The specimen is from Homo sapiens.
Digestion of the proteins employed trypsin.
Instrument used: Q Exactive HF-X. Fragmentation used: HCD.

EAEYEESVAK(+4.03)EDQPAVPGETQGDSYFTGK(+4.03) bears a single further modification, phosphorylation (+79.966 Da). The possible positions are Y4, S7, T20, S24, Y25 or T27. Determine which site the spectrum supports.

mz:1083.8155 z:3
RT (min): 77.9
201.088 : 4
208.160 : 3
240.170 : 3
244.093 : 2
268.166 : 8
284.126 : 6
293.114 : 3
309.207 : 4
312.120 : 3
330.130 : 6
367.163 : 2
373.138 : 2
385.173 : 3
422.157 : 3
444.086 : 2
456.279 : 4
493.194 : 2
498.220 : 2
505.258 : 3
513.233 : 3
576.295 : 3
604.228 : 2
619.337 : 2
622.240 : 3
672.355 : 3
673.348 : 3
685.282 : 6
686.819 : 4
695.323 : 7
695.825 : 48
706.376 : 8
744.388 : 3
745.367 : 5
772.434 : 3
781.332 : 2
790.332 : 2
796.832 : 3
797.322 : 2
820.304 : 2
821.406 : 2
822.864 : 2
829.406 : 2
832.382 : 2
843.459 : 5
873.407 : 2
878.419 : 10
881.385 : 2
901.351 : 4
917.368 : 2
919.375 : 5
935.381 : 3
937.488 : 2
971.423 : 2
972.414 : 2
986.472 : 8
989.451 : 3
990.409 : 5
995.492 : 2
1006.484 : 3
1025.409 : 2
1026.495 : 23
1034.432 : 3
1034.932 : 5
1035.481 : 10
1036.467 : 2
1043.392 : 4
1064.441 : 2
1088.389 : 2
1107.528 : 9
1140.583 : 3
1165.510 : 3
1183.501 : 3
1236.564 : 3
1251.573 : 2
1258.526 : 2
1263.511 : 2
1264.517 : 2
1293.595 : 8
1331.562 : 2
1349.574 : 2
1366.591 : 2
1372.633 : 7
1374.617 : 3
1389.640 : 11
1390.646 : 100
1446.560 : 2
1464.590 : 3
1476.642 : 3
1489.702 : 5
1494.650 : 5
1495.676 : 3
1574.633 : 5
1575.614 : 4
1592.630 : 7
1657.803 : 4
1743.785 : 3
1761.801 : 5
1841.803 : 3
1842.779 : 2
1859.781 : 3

Placement on S7 fits b4 at 493.194 and b5 at 622.240; placement on Y4 does not. Looking at y13(2+) at 695.825, y10 at 1107.528 and y13 at 1390.646, the match is with S7, not with T20. The evidence from y13(2+) at 695.825, y8 at 878.419 and y13 at 1390.646 fits S7 and not S24. The peptide is EAEYEES(+79.97)VAK(+4.03)EDQPAVPGETQGDSYFTGK(+4.03); the site is S7.

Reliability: 99%
Fragment assignments:
1390.646 y13
695.825 y13(2+)
878.419 y8
1107.528 y10
268.166 int PAV
706.376 y6
1293.595 y12
1372.633 y13-18
1592.630 b13
284.126 int PGE
330.130 b3
1574.633 b13-18
1489.702 y14
1494.650 b13-98
1761.801 b16-98
990.409 b9-98
919.375 b8-98
745.367 y14(2+)
309.207 y3
686.819 y13-18(2+)
456.279 y4
1575.614 b13-17
201.088 b2
1657.803 y16
1841.803 b16-18
1006.484 y9
293.114 int EY
312.120 b3-18
385.173 int PGET
1236.564 y11
208.160 y2
1859.781 b16
796.832 b13(2+)
1464.590 b12
422.157 int EYE
513.233 int PGETQ
505.258 int K(+4.03)EDQ
622.240 b5
989.451 y9-17
604.228 b5-18
373.138 int EDQ
829.406 y16(2+)
1251.573 b11-98
1446.560 b12-18
1842.779 b16-17
244.093 int DQ
820.304 b7-98
619.337 y5
1366.591 b12-98
1263.511 b23-18(2+)
1088.389 b9
493.194 b4
821.406 y7